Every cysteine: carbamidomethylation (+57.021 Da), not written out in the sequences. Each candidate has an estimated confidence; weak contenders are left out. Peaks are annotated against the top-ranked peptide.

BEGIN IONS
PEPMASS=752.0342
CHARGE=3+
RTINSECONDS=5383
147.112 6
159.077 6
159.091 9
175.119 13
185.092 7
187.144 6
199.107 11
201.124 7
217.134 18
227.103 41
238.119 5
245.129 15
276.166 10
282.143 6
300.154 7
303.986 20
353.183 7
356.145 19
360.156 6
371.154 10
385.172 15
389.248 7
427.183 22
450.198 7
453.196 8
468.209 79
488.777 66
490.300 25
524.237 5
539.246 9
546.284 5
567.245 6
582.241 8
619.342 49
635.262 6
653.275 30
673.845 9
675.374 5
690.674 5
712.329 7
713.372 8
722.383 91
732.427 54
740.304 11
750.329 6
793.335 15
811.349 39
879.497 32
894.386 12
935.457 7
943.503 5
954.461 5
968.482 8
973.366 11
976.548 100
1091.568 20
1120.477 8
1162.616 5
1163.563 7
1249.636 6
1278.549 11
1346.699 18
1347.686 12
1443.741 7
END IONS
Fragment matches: [(175.119, "y1"), (276.166, "y2"), (389.248, "y3"), (490.300, "y4"), (619.342, "y5"), (732.427, "y6"), (879.497, "y7"), (976.548, "y8"), (488.777, "y8++"), (1091.568, "y9"), (546.284, "y9++"), (1162.616, "y10"), (1249.636, "y11"), (1346.699, "y12"), (673.845, "y12++"), (1443.741, "y13"), (722.383, "y13++"), (935.457, "y17++"), (159.077, "b2"), (385.172, "b4"), (740.304, "b7"), (811.349, "b8"), (1278.549, "b13"), (713.372, "y13-H2O++"), (238.119, "b3-H2O"), (793.335, "b8-H2O"), (185.092, "int. SP"), (199.107, "int. PE-CO"), (217.134, "int. PF-CO"), (227.103, "int. PE"), (245.129, "int. PF"), (282.143, "int. PPS"), (353.183, "int. APPS"), (356.145, "int. EPE"), (360.156, "int. DPF"), (371.154, "int. PSAD"), (427.183, "int. PEEA"), (453.196, "int. PEPE"), (468.209, "int. PPSAD"), (524.237, "int. PEEAP"), (582.241, "int. PEPEE"), (653.275, "int. PEPEEA")]
Possible sequences:
1) ASPEPEEAPPSADPFLETLTR [99%]
Formula: C99H152N24O36; Calculated monoisotopic mass: 2253.0801 Da; Precursor error: +0.3 ppm; Intensity explained: 84%; Bond coverage: 16 of 20; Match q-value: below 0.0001; From protein: Muellerian-inhibiting factor (AMH, P03972); Protein positions: 291-311; Protein's organism: Bos taurus; Precursor neutral mass: 2253.081 Da; Order not shown by the fragments: A1-S2, P3-E4, P5-E7

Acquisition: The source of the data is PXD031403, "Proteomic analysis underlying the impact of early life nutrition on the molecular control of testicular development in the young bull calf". The sample comes from Bos taurus. Recorded for this sample: material: testes parenchyma. Digestion protease: trypsin. Which instrument and fragmentation? Q Exactive and HCD.